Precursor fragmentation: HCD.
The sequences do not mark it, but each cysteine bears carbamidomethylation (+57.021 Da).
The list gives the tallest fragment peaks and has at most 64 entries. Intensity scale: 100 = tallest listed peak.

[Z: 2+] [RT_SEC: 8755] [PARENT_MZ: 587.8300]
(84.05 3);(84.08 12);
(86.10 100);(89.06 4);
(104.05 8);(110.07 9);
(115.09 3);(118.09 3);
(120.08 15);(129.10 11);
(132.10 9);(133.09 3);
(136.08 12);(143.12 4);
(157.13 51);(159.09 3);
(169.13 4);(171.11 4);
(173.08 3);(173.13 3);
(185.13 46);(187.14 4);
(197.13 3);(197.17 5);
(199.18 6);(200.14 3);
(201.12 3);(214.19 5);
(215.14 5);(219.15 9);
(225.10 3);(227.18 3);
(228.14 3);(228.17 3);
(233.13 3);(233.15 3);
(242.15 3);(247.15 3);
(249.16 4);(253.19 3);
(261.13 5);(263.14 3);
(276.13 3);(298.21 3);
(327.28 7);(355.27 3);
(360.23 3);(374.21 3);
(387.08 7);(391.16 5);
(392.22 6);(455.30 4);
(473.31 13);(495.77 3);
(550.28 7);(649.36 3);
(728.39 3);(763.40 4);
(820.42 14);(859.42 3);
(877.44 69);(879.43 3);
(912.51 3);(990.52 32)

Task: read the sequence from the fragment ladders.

The precursor sits at m/z 587.8300 with charge 2+, so the neutral mass is 1173.645 Da.

Reading from the C-terminal end, the y series starts at water plus a proton (19.018):
y1 132.10: +113.08 = L/I
y2 263.14: +131.04 = M
y4 550.28: +287.14 = possibly M + R, or T + W
y5 649.36: +99.08 = V
y6 763.40: +114.04 = N
y7 820.42: +57.02 = G
y8 877.44: +57.02 = G
y9 990.52: +113.08 = L/I
Intact peptide (MH+) less the final y ion: 184.13 = possibly A + L/I

b series, reading in from the N-terminus, initial value a proton (1.007):
b2 185.13: +184.12 = possibly A + L/I
b3 298.21: +113.08 = L/I
b ion 912.51: +614.30 = an unresolved gap
From the last b ion to the whole peptide (MH+, less water): 244.13 = possibly F + P, or L/I + M

Sequence with mass gaps: (184.12 Da)LGGNV(287.14 Da)ML. Each L may be isoleucine.

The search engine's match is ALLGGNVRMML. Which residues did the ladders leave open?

184.12: AL, 184.121 by calculation
287.14: RM, 287.142 by calculation
Its calculated mass is 1173.636 Da, and the precursor gives 1173.645.

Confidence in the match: high, 99%
Peak annotations: 86.10 -> imm. L/I; 104.05 -> imm. M; 132.10 -> y(1); 143.12 -> int. LG-CO; 157.13 -> a(2); 171.11 -> int. LG; 185.13 -> b(2); 199.18 -> int. LL-CO; 227.18 -> int. LL; 228.14 -> int. LGG; 263.14 -> y(2); 298.21 -> b(3); 495.77 -> y(9)^2; 550.28 -> y(4); 649.36 -> y(5); 763.40 -> y(6); 820.42 -> y(7); 877.44 -> y(8); 912.51 -> b(9); 990.52 -> y(9)